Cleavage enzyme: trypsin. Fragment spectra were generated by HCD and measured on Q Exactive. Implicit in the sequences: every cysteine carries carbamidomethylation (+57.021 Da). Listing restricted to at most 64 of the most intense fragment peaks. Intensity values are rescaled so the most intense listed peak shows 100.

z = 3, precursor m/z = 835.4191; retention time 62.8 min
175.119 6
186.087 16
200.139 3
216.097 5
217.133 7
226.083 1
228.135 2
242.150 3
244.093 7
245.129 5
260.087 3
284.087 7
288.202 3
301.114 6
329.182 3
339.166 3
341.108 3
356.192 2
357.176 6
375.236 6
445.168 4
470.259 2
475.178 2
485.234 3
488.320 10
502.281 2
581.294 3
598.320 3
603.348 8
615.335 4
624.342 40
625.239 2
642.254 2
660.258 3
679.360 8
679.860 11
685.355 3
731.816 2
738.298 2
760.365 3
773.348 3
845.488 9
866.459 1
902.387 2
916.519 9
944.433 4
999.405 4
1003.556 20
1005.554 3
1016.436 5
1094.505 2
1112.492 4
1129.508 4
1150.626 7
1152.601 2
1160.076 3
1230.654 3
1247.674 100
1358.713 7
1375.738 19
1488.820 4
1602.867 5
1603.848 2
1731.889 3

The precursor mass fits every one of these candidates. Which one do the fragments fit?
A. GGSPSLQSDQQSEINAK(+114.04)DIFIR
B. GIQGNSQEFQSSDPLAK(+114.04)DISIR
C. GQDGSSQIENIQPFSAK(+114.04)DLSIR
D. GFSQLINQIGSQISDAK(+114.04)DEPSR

C, namely GQDGSSQIENIQPFSAK(+114.04)DLSIR. The number of matched b and y ions is 2 for A, 8 for B, 26 for C and 1 for D.

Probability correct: 99%
Fragment annotation: y10+ (1247.674); y10++ (624.342); y8+ (1003.556); y11+ (1375.738); b2+ (186.087); y11-NH3++ (679.860); y4+ (488.320); y7+ (916.519); y6+ (845.488); y5+ (603.348); y11-H2O++ (679.360); b3-NH3+ (284.087); y9+ (1150.626); QD internal (244.093); y11-NH3+ (1358.713); PF-CO internal (217.133); y1+ (175.119); IEN internal (357.176); b3+ (301.114); y3+ (375.236); b10+ (1016.436); y13+ (1602.867); SQ internal (216.097); PF internal (245.129); b10-NH3+ (999.405); y12+ (1488.820); b11+ (1129.508); b11-NH3+ (1112.492); y10-H2O++ (615.335); b5+ (445.168); DGS internal (260.087); b8+ (773.348); y2+ (288.202); IEN-H2O internal (339.166); QIEN internal (485.234); NI-CO internal (200.139); y14+ (1731.889); b7+ (660.258); y10-NH3+ (1230.654); SQI internal (329.182); PFSAK(+114.04)D internal (760.365); b4-NH3+ (341.108); QI internal (242.150); y20++ (1160.076); NIQ internal (356.192); NI internal (228.135); b9+ (902.387); y8++ (502.281); b7-H2O+ (642.254); IENI internal (470.259); y14++ (866.459)